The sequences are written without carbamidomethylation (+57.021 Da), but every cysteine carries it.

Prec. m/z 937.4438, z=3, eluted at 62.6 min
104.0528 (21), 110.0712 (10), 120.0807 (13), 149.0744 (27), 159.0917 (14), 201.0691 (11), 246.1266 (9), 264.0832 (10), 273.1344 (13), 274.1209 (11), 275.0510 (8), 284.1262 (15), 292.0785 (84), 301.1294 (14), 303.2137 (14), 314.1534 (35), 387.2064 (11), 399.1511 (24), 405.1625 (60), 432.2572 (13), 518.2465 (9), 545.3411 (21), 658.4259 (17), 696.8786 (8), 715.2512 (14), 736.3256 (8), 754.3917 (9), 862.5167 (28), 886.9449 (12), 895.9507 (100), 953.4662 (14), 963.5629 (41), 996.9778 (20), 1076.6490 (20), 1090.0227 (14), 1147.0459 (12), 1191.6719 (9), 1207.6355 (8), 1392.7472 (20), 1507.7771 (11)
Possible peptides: {"MCLLNWSDPADDGGSDITGFIIERK": "99%"}
Elemental formula: C121H188N32O41S2
From protein: Titin (Ttn, A2ASS6)
Position in protein: 17001-17025
Precursor neutral mass: 2809.310 Da
Order not shown by the fragments: M1-C2, P9-D11, G13-S15, G19-F20, R24-K25
Labelled peaks:
303.2137 y2 +RK
432.2572 y3 +E
545.3411 y4 +I
658.4259 y5 +I
862.5167 y7 +GF
963.5629 y8 +T
1076.6490 y9 +I
1191.6719 y10 +D
1392.7472 y13 +GGS
696.8786 y13^2
1507.7771 y14 +D
754.3917 y14^2
895.9507 y17^2 +PAD
953.4662 y18^2 +D
996.9778 y19^2 +S
1090.0227 y20^2 +W
1147.0459 y21^2 +N
292.0785 b2 +MC
405.1625 b3 +L
518.2465 b4 +L
886.9449 y17-H2O^2
264.0832 a2
246.1266 int. CL-CO
273.1344 int. NW-CO
274.1209 int. CL
284.1262 int. DPA
301.1294 int. NW
387.2064 int. CLL
399.1511 int. DPAD
104.0528 immonium M
120.0807 immonium F
159.0917 immonium W

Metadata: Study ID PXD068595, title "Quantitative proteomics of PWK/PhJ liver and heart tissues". Sample source (organism): Mus musculus. The sample: strain: PWK/PhJ; material: heart. Cleavage enzyme: trypsin. Fragmentation by HCD; spectra measured on Orbitrap Exploris 480.